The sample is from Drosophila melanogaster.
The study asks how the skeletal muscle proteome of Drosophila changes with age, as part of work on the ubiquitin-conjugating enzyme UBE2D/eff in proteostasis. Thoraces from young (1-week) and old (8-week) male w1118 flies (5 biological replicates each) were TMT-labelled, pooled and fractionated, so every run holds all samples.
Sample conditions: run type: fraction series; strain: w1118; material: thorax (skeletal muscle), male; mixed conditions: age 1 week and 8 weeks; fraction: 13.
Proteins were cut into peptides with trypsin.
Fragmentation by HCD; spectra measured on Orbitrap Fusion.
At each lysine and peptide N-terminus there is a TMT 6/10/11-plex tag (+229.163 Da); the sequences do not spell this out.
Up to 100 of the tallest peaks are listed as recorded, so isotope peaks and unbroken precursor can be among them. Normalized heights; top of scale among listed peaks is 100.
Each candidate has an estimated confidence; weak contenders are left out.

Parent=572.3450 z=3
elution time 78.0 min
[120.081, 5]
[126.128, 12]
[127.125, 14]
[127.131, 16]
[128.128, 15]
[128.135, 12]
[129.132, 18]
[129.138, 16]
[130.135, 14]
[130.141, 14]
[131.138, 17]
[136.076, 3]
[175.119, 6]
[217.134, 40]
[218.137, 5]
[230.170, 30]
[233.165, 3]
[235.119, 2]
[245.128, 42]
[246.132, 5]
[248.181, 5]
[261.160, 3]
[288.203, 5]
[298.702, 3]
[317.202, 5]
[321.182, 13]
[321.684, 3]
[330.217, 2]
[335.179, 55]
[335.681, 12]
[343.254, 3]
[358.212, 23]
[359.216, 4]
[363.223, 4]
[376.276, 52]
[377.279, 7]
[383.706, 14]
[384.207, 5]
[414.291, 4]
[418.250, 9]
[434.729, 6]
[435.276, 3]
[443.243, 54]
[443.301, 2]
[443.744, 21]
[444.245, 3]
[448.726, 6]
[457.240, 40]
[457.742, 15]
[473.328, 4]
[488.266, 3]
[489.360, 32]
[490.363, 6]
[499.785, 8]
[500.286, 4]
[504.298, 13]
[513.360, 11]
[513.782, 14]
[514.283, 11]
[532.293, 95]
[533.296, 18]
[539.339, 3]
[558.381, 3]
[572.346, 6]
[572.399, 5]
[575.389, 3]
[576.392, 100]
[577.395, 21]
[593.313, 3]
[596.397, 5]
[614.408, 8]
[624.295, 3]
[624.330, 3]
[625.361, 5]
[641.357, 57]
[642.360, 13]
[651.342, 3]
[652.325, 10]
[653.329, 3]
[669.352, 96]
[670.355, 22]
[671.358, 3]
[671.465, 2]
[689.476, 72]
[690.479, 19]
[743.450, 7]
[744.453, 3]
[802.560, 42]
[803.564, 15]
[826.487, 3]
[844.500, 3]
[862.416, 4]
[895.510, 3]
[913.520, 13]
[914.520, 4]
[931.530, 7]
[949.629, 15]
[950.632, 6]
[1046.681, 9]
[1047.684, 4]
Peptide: STNHPFLISLK
Chance of being right: 99%
Modifications: only the fixed ones; Elemental formula: C74[13C]8H133N17[15N]2O20; Explained intensity: 83%; Backbone bonds with an ion: 10 of 10; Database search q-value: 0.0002; Order taken from the database: none
Annotation: y3 576.392; b4 669.352; b3 532.293; y4 689.476; a4 641.357; b4 2+ 335.179; y1 376.276; internal-PF 245.128; y5 802.560; internal-PF-CO 217.134; b6 2+ 457.240; y2 489.360; whole tag 230.170; internal-PFL 358.212; b4 M+1 670.355; y3 M+1 577.395; y4 M+1 690.479; reporter ion 129.132; b3 M+1 533.296; reporter ion 131.138; reporter ion 129.138; reporter ion 127.131; y6 949.629; reporter ion 128.128; b6 2+ M+1 457.742; y5 M+1 803.564; reporter ion 130.135; b7 2+ 513.782; b5 2+ 383.706; reporter ion 127.125; reporter ion 130.141; a3 504.298; a4 M+1 642.360; reporter ion 128.135; reporter ion 126.128; b4 2+ M+1 335.681; b7 2+ M+1 514.283; b4-NH3 652.325; y7 1046.681; b2 418.250; y1 M+1 377.279; parent 3+ 572.346; y2 M+1 490.363; y6 M+1 950.632; b6-NH3 2+ 448.726; b1 317.202; imm F 120.081; internal-PF M+1 246.132; b5 2+ M+1 384.207; internal-PF-CO M+1 218.137; internal-PFL M+1 359.216; y7 M+1 1047.684; internal-FL-CO 233.165; y3-H2O 558.381; b4-NH3 M+1 653.329; b4-H2O 651.342; b4 M+2 671.358; internal-FL 261.160; internal-HP 235.119; y4-H2O 671.465